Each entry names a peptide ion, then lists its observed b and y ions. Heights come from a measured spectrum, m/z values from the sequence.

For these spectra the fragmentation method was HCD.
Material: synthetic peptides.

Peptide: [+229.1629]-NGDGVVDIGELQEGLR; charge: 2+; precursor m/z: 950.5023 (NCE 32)
  Masse 516.26 Int. 1000 <b3>
  Masse 886.45 Int. 830 <b7>
  Masse 1014.56 Int. 810 <y9>
  Masse 1384.74 Int. 500 <y13>
  Masse 345.22 Int. 350 <y3>
  Masse 672.35 Int. 280 <b5>
  Masse 175.12 Int. 220 <y1>
  Masse 344.21 Int. 220 <b1>
  Masse 771.42 Int. 210 <b6>
  Masse 715.41 Int. 200 <y6>
  Masse 901.47 Int. 180 <y8>
  Masse 1228.65 Int. 180 <y11>
  Masse 1129.58 Int. 170 <y10>
  Masse 1185.59 Int. 170 <b10>
  Masse 999.53 Int. 160 <b8>
  Masse 573.28 Int. 130 <b4>
  Masse 1556.79 Int. 130 <y15>
  Masse 401.23 Int. 80 <b2>
  Masse 1298.68 Int. 80 <b11>
  Masse 1056.55 Int. 60 <b9>
  Masse 1555.78 Int. 60 <b13>
  Masse 474.27 Int. 50 <y4>
  Masse 1426.74 Int. 50 <b12>
  Masse 602.33 Int. 40 <y5>
  Masse 1499.77 Int. 40 <y14>
  Masse 1725.89 Int. 40 <b15>
  Masse 844.45 Int. 30 <y7>
  Masse 288.20 Int. 20 <y2>
  Masse 1612.80 Int. 20 <b14>
  Masse 778.90 Int. 10 <y15++>

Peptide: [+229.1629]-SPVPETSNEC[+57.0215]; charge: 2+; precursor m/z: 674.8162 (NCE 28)
  Masse 513.32 Int. 1000 <b3>
  Masse 179.05 Int. 300 <y1>
  Masse 739.42 Int. 270 <b5>
  Masse 840.47 Int. 220 <b6>
  Masse 1170.58 Int. 190 <b9>
  Masse 836.31 Int. 180 <y7>
  Masse 1041.54 Int. 170 <b8>
  Masse 927.50 Int. 160 <b7>
  Masse 308.09 Int. 80 <y2>
  Masse 317.20 Int. 80 <b1>
  Masse 422.13 Int. 50 <y3>
  Masse 509.17 Int. 40 <y4>
  Masse 610.21 Int. 30 <y5>

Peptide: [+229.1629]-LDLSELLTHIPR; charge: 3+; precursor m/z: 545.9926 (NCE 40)
  Masse 787.44 Int. 1000 <b5>
  Masse 623.36 Int. 590 <y5>
  Masse 458.28 Int. 550 <b2>
  Masse 272.17 Int. 530 <y2>
  Masse 522.31 Int. 390 <y4>
  Masse 658.40 Int. 380 <b4>
  Masse 571.37 Int. 310 <b3>
  Masse 736.45 Int. 290 <y6>
  Masse 385.26 Int. 280 <y3>
  Masse 900.52 Int. 280 <b6>
  Masse 261.66 Int. 260 <y4++>
  Masse 175.12 Int. 180 <y1>
  Masse 312.18 Int. 110 <y5++>
  Masse 343.25 Int. 90 <b1>
  Masse 849.53 Int. 80 <y7>
  Masse 1013.61 Int. 50 <b7>
  Masse 368.73 Int. 30 <y6++>
  Masse 978.57 Int. 30 <y8>
  Masse 1065.61 Int. 20 <y9>
  Masse 1114.66 Int. 20 <b8>

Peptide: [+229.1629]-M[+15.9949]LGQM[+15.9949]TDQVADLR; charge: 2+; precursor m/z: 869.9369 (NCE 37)
  Masse 288.20 Int. 1000 <y2>
  Masse 701.39 Int. 210 <y6>
  Masse 175.12 Int. 160 <y1>
  Masse 816.42 Int. 100 <y7>
  Masse 377.21 Int. 70 <b1>
  Masse 917.47 Int. 40 <y8>
  Masse 675.37 Int. 30 <b4>
  Masse 403.23 Int. 20 <y3>
  Masse 474.27 Int. 20 <y4>
  Masse 490.29 Int. 20 <b2>
  Masse 547.31 Int. 20 <b3>
  Masse 573.34 Int. 20 <y5>
  Masse 1166.54 Int. 10 <b8>

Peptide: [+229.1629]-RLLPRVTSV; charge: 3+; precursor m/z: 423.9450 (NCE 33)
  Masse 193.64 Int. 1000 <b1++>
  Masse 205.12 Int. 889 <y2>
  Masse 118.09 Int. 778 <y1>
  Masse 658.39 Int. 667 <y6>
  Masse 306.72 Int. 333 <b3++>
  Masse 250.18 Int. 222 <b2++>
  Masse 433.30 Int. 222 <b5++>
  Masse 533.36 Int. 111 <b7++>
  Masse 576.87 Int. 111 <b8++>
  Masse 771.47 Int. 111 <y7>
  Masse 884.56 Int. 111 <y8>

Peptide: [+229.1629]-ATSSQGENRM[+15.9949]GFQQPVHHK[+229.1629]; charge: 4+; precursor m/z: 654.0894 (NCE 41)
  Masse 513.33 Int. 1000 <y2>
  Masse 376.28 Int. 840 <y1>
  Masse 257.17 Int. 350 <y2++>
  Masse 650.39 Int. 310 <y3>
  Masse 325.70 Int. 210 <y3++>
  Masse 301.21 Int. 160 <b1>
  Masse 489.29 Int. 150 <b3>
  Masse 576.32 Int. 140 <b4>
  Masse 890.44 Int. 140 <b7>
  Masse 402.26 Int. 110 <b2>
  Masse 704.38 Int. 110 <b5>
  Masse 846.51 Int. 110 <y5>
  Masse 761.40 Int. 100 <b6>
  Masse 1004.48 Int. 90 <b8>
  Masse 756.36 Int. 80 <b12++>
  Masse 682.82 Int. 70 <b11++>
  Masse 862.45 Int. 70 <y12++>
  Masse 423.76 Int. 60 <y5++>
  Masse 749.46 Int. 50 <y4>
  Masse 580.80 Int. 40 <b9++>
  Masse 884.42 Int. 40 <b14++>
  Masse 982.48 Int. 30 <b16++>

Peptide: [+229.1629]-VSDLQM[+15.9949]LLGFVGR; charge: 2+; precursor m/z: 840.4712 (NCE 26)
  Masse 531.30 Int. 1000 <b3>
  Masse 1149.64 Int. 550 <y10>
  Masse 329.24 Int. 480 <b1>
  Masse 1351.70 Int. 390 <y12>
  Masse 535.30 Int. 180 <y5>
  Masse 1145.64 Int. 180 <b8>
  Masse 772.44 Int. 140 <b5>
  Masse 1032.56 Int. 110 <b7>
  Masse 175.12 Int. 100 <y1>
  Masse 232.14 Int. 100 <y2>
  Masse 416.27 Int. 100 <b2>
  Masse 644.38 Int. 100 <b4>
  Masse 648.38 Int. 80 <y6>
  Masse 761.47 Int. 80 <y7>
  Masse 1036.56 Int. 80 <y9>
  Masse 908.50 Int. 70 <y8>
  Masse 919.48 Int. 70 <b6>
  Masse 1349.73 Int. 70 <b10>
  Masse 1264.67 Int. 60 <y11>
  Masse 331.21 Int. 50 <y3>
  Masse 1202.67 Int. 50 <b9>
  Masse 1448.80 Int. 50 <b11>
  Masse 1505.82 Int. 50 <b12>
  Masse 478.28 Int. 40 <y4>

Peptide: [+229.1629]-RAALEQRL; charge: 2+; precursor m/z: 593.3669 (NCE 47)
  Masse 416.26 Int. 1000 <y3>
  Masse 770.47 Int. 765 <b5>
  Masse 385.74 Int. 667 <b5++>
  Masse 386.27 Int. 490 <b1>
  Masse 449.77 Int. 373 <b6++>
  Masse 641.43 Int. 333 <b4>
  Masse 800.46 Int. 333 <y7>
  Masse 288.20 Int. 235 <y2>
  Masse 321.22 Int. 157 <b4++>
  Masse 457.31 Int. 157 <b2>
  Masse 545.30 Int. 157 <y4>
  Masse 729.43 Int. 157 <y6>
  Masse 132.10 Int. 137 <y1>
  Masse 527.82 Int. 98 <b7++>
  Masse 658.39 Int. 59 <y5>

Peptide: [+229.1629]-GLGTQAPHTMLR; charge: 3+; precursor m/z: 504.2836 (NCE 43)
  Masse 457.30 Int. 1000 <b3>
  Masse 520.29 Int. 850 <y4>
  Masse 558.34 Int. 840 <b4>
  Masse 686.40 Int. 700 <b5>
  Masse 754.40 Int. 620 <y6>
  Masse 175.12 Int. 540 <y1>
  Masse 400.28 Int. 530 <b2>
  Masse 657.35 Int. 430 <y5>
  Masse 287.19 Int. 360 <b1>
  Masse 329.18 Int. 280 <y5++>
  Masse 419.24 Int. 240 <y3>
  Masse 757.44 Int. 210 <b6>
  Masse 288.20 Int. 120 <y2>
  Masse 825.44 Int. 120 <y7>
  Masse 377.71 Int. 90 <y6++>
  Masse 496.28 Int. 30 <b8++>
  Masse 953.50 Int. 20 <y8>
  Masse 1111.57 Int. 20 <y10>
  Masse 546.80 Int. 10 <b9++>

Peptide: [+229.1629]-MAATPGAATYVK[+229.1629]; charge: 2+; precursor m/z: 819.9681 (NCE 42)
  Masse 432.25 Int. 1000 <b2>
  Masse 503.28 Int. 880 <b3>
  Masse 361.21 Int. 850 <b1>
  Masse 376.28 Int. 660 <y1>
  Masse 604.33 Int. 420 <b4>
  Masse 475.34 Int. 240 <y2>
  Masse 638.41 Int. 150 <y3>
  Masse 1035.60 Int. 120 <y8>
  Masse 739.46 Int. 110 <y4>
  Masse 758.41 Int. 80 <b6>
  Masse 829.44 Int. 70 <b7>
  Masse 810.49 Int. 60 <y5>
  Masse 900.48 Int. 40 <b8>
  Masse 881.53 Int. 30 <y6>
  Masse 938.55 Int. 30 <y7>
  Masse 1001.53 Int. 20 <b9>
  Masse 1136.65 Int. 20 <y9>

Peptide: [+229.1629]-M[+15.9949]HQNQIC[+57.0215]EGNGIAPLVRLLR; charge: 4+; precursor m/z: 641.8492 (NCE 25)
  Masse 784.44 Int. 1000 <y14++>
  Masse 442.72 Int. 590 <b5++>
  Masse 499.26 Int. 360 <b6++>
  Masse 840.98 Int. 330 <y15++>
  Masse 639.90 Int. 300 <y12++>
  Masse 704.43 Int. 250 <y13++>
  Masse 378.69 Int. 130 <b4++>
  Masse 514.26 Int. 120 <b2>
  Masse 579.27 Int. 110 <b7++>
  Masse 523.30 Int. 90 <y14+++>
  Masse 643.79 Int. 90 <b8++>
  Masse 554.37 Int. 80 <y10++>
  Masse 905.01 Int. 80 <y16++>
  Masse 321.67 Int. 70 <b3++>
  Masse 611.39 Int. 70 <y11++>
  Masse 962.03 Int. 70 <y17++>
  Masse 175.12 Int. 40 <y1>
  Masse 684.38 Int. 40 <y18+++>
  Masse 729.33 Int. 40 <b10++>
  Masse 997.51 Int. 40 <b6>
  Masse 469.32 Int. 30 <y8++>
  Masse 672.31 Int. 30 <b9++>
  Masse 756.37 Int. 30 <b4>
  Masse 757.84 Int. 30 <b11++>
  Masse 884.42 Int. 30 <b5>
  Masse 560.99 Int. 20 <y15+++>
  Masse 797.43 Int. 20 <b19+++>
  Masse 377.21 Int. 10 <b1>
  Masse 525.86 Int. 10 <y9++>

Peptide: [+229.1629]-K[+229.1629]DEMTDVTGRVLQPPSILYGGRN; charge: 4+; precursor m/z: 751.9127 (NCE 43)
  Masse 351.73 Int. 1000 <b2++>
  Masse 589.81 Int. 900 <b6++>
  Masse 416.25 Int. 530 <b3++>
  Masse 1073.57 Int. 410 <y10>
  Masse 644.69 Int. 340 <b13+++>
  Masse 639.34 Int. 310 <b7++>
  Masse 976.52 Int. 280 <y9>
  Masse 738.40 Int. 230 <b16+++>
  Masse 966.53 Int. 220 <b13++>
  Masse 679.35 Int. 200 <y6>
  Masse 566.27 Int. 180 <y5>
  Masse 689.87 Int. 170 <b8++>
  Masse 879.47 Int. 170 <y8>
  Masse 403.20 Int. 160 <y4>
  Masse 902.51 Int. 160 <b12++>
  Masse 914.02 Int. 160 <y17++>
  Masse 133.06 Int. 140 <y1>
  Masse 531.29 Int. 140 <b10+++>
  Masse 532.30 Int. 140 <b5++>
  Masse 1107.10 Int. 140 <b16++>
  Masse 702.46 Int. 130 <b2>
  Masse 1178.61 Int. 110 <b6>
  Masse 289.16 Int. 100 <y2>
  Masse 481.77 Int. 100 <b4++>
  Masse 677.04 Int. 100 <b14+++>
  Masse 294.22 Int. 80 <b1++>
  Masse 602.01 Int. 80 <b12+++>

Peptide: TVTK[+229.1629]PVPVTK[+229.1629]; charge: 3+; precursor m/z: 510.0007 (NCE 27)
  Masse 673.44 Int. 1000 <y4>
  Masse 337.23 Int. 470 <y4++>
  Masse 659.43 Int. 240 <b4>
  Masse 477.32 Int. 220 <y2>
  Masse 428.28 Int. 190 <b6++>
  Masse 869.57 Int. 190 <y6>
  Masse 855.55 Int. 180 <b6>
  Masse 201.12 Int. 140 <b2>
  Masse 378.74 Int. 120 <b5++>
  Masse 376.28 Int. 100 <y1>
  Masse 664.44 Int. 100 <y8++>
  Masse 330.22 Int. 90 <b4++>
  Masse 435.29 Int. 50 <y6++>
  Masse 576.39 Int. 40 <y3>
  Masse 613.92 Int. 30 <y7++>
  Masse 302.17 Int. 20 <b3>
  Masse 476.81 Int. 20 <b7++>
  Masse 526.34 Int. 20 <b8++>
  Masse 772.51 Int. 20 <y5>